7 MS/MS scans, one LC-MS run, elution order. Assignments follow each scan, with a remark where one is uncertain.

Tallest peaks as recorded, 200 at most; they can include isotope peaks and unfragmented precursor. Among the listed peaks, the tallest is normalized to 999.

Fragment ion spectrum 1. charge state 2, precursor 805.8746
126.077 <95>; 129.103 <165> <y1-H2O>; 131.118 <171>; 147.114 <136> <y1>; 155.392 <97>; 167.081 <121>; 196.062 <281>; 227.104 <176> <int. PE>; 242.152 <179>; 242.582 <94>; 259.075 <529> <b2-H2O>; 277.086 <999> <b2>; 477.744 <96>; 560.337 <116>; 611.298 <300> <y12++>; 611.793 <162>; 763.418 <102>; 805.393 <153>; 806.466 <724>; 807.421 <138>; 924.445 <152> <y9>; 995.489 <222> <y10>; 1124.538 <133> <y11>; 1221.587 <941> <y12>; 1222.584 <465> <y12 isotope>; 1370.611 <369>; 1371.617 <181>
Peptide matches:
  EM(+15.99)IPEASQAN(+0.98)GGVYK, probability 85%
Modified residues: oxidation on M2 and deamidation on N10 | Molecular formula: C68H107N17O26S | Bond coverage: 6 of 14 | Stretches of unproven order: E1-M2, S7-Y14

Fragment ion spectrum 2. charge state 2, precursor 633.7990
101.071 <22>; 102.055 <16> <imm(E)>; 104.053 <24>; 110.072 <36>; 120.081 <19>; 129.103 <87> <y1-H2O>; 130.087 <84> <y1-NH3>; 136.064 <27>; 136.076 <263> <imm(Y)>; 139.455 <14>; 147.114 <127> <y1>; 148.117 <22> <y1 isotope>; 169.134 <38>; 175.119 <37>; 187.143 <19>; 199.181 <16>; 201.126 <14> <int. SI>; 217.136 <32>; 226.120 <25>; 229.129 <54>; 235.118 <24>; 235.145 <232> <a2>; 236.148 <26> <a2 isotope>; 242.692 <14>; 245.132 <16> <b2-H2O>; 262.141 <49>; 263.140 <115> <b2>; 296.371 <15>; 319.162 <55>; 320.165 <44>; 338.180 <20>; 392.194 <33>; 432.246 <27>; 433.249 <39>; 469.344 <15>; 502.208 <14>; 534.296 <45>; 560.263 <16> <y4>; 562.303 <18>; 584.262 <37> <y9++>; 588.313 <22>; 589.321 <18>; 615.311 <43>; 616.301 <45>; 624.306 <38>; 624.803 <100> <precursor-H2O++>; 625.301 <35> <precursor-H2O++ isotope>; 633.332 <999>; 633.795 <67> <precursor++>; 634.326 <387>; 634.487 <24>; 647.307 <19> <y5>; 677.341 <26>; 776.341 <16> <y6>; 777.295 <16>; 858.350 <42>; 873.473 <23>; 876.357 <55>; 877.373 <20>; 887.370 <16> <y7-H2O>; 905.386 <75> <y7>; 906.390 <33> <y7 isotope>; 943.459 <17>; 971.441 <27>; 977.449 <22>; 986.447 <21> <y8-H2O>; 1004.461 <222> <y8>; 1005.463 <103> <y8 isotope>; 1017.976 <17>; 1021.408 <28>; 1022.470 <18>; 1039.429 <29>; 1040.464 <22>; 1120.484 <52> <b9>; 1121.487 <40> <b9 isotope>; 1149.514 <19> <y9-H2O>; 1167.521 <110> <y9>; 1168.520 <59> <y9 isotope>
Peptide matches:
  VYVEESIYDK and a sodium ion in place of a proton (+21.982 Da), position not fixed by the fragments, probability 90%

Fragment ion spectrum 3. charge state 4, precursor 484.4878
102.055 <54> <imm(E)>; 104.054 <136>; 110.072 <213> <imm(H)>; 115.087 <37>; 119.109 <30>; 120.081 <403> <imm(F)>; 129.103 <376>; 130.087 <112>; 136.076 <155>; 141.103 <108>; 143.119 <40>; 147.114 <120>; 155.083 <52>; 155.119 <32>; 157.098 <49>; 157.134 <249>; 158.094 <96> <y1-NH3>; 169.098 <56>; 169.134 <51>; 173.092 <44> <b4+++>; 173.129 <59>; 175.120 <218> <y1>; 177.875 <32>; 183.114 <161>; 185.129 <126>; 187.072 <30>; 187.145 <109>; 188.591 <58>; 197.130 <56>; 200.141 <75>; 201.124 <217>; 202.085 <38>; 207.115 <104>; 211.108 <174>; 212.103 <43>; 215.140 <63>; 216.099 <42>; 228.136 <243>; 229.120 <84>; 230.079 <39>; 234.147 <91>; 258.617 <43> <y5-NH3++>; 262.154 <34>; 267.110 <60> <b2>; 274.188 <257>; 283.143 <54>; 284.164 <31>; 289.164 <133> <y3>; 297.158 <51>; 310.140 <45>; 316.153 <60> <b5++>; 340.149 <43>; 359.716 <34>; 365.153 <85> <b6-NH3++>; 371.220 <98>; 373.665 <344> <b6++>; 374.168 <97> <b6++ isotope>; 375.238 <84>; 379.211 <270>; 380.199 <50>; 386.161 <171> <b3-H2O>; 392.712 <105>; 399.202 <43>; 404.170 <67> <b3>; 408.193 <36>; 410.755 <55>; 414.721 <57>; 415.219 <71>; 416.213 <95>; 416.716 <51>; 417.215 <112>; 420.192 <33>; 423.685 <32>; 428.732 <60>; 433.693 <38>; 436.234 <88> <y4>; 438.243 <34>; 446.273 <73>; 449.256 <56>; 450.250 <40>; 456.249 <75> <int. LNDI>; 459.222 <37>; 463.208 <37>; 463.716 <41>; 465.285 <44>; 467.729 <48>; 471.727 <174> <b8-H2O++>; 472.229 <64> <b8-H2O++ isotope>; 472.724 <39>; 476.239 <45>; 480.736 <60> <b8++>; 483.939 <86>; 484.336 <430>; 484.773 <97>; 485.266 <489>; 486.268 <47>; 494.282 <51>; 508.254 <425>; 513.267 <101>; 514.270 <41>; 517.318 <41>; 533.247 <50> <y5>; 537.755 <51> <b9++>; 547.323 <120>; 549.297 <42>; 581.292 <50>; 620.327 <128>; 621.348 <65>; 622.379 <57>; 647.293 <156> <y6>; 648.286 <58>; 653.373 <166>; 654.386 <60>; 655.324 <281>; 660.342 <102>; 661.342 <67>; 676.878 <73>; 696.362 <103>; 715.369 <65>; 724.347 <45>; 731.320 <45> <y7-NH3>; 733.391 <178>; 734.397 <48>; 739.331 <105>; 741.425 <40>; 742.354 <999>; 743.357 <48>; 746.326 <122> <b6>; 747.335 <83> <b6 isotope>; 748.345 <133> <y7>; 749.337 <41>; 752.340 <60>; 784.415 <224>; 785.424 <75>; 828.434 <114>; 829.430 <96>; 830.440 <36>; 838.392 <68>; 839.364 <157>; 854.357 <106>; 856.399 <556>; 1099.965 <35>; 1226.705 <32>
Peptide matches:
  HEHLNDITNLTNN(-17.03)FGGR, probability 55%
  HEHLNDITNLTN(-17.03)NFGGR, probability 20%
These differ only in where the modification sits.

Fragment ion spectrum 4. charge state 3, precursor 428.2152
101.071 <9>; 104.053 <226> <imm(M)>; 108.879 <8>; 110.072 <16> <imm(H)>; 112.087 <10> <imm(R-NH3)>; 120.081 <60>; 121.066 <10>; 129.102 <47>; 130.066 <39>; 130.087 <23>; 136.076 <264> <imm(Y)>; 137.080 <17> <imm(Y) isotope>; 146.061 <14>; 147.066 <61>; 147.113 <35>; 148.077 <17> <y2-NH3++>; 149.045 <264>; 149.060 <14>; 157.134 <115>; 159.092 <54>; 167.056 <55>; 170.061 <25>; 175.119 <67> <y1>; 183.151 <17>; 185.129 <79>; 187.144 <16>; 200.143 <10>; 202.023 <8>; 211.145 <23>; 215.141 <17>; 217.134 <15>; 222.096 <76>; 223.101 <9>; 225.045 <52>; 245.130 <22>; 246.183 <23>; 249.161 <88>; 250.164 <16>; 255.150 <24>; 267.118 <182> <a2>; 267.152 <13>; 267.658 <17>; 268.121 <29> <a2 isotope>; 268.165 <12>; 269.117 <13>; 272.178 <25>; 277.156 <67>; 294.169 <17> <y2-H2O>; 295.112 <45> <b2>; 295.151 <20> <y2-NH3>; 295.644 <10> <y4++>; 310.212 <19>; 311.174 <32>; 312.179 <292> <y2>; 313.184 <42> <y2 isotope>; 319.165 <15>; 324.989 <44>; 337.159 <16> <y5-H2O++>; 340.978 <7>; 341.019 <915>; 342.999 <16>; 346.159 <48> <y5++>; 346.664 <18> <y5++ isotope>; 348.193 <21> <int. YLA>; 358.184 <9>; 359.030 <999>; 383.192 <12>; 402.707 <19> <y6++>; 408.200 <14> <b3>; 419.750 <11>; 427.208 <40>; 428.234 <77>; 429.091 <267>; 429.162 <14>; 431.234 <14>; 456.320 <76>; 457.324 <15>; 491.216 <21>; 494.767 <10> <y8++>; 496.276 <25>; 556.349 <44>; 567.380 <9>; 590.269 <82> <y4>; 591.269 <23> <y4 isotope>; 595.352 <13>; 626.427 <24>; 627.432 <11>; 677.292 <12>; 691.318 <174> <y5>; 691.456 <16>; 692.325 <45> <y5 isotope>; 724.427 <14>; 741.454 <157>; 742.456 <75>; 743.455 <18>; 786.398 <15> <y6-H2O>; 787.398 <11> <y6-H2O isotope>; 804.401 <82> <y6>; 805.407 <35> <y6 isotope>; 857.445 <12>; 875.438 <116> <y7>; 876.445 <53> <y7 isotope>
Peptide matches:
  MYLALTYDHR, probability 99%
Modified residues: none | Molecular formula: C58H87N15O16S | Bond coverage: 7 of 9 | Stretches of unproven order: M1-Y2, Y7-D8

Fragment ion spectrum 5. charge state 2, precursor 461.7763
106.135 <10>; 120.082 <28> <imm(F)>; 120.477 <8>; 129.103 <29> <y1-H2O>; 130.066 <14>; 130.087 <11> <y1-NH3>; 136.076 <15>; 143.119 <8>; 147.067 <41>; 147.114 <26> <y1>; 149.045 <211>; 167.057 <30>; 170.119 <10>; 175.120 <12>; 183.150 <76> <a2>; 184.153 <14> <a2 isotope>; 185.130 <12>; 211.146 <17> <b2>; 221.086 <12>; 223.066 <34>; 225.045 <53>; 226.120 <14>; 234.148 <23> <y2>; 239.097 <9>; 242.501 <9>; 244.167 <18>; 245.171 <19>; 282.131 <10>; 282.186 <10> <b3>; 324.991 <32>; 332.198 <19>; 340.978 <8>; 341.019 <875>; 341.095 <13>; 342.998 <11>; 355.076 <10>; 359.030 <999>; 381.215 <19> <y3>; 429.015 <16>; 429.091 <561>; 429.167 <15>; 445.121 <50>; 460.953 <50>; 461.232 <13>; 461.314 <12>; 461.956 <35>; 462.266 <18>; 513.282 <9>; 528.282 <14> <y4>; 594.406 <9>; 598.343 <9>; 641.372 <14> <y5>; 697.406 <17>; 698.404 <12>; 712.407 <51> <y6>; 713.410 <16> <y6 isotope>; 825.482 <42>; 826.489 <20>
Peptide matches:
  PLALFFSK, probability 90%
Modified residues: none | Molecular formula: C47H71N9O10 | Bond coverage: 6 of 7 | Stretches of unproven order: P1-L2

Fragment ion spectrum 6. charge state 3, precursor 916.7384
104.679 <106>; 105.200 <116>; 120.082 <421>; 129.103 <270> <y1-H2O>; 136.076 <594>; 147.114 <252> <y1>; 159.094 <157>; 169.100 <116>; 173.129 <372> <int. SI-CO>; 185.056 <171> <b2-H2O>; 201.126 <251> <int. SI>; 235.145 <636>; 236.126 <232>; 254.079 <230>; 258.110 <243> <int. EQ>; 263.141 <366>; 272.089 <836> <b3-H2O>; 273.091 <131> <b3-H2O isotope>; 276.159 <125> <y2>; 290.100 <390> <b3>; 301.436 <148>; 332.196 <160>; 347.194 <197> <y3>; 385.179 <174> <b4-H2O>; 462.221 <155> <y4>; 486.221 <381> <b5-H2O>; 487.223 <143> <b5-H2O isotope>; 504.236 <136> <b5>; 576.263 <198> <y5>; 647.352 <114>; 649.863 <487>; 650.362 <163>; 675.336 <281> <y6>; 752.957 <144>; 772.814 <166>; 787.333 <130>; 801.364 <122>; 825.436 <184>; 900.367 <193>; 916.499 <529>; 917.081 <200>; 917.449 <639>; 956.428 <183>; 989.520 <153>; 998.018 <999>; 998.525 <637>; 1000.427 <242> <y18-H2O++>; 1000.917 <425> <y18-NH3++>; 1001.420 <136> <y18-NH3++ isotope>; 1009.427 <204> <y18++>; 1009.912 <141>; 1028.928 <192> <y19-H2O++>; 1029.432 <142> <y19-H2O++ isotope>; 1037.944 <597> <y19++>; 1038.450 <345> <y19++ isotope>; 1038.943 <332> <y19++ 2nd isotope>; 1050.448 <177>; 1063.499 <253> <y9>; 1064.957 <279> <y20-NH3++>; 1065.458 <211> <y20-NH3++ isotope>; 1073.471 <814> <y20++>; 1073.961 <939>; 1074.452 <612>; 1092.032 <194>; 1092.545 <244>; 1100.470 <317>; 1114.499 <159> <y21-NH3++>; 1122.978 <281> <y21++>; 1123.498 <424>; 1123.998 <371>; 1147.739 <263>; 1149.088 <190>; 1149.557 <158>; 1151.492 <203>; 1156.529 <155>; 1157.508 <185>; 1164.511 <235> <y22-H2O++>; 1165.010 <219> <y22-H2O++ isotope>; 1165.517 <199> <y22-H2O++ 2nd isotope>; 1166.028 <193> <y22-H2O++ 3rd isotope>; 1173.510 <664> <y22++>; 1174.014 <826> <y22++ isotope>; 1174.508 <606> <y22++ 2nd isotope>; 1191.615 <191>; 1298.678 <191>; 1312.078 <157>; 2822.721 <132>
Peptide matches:
  DSSITVAGSSGLSENEIEQMVNDAEK and a calcium ion in place of two protons (+37.947 Da), position not fixed by the fragments, probability 40%

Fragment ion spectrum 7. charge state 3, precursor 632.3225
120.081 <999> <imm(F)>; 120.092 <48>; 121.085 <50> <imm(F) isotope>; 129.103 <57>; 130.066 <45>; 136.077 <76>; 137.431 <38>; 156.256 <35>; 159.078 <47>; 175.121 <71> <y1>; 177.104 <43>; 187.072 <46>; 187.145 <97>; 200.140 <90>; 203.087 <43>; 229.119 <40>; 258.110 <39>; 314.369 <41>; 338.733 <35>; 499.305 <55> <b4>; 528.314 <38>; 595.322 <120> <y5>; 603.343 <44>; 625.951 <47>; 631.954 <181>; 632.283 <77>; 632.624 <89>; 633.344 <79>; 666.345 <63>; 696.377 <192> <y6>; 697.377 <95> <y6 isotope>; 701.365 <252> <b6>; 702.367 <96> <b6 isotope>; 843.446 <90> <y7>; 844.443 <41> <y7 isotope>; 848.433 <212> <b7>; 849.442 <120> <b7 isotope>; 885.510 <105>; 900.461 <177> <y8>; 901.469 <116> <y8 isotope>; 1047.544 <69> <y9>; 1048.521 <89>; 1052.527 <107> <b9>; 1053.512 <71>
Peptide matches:
  RQTISN(+0.98)FFGFTSSFVR, probability 98%
Modified residues: deamidation on N6 | Molecular formula: C87H127N23O25 | Bond coverage: 8 of 15 | Stretches of unproven order: R1-I4, S5-N6, S12-V15

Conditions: Source organism: Saccharomyces cerevisiae. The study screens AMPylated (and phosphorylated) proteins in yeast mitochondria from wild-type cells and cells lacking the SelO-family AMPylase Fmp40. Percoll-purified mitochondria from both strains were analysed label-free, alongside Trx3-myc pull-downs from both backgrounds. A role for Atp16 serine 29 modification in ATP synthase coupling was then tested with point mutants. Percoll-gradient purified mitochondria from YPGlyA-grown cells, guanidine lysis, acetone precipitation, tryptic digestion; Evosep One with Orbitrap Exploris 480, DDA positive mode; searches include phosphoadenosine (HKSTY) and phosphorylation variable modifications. Sample details: material: mitochondria; genotype: wild type; method: Orbitrap Exploris 480, DDA positive mode. Proteins were digested with trypsin. Precursor fragmentation: HCD.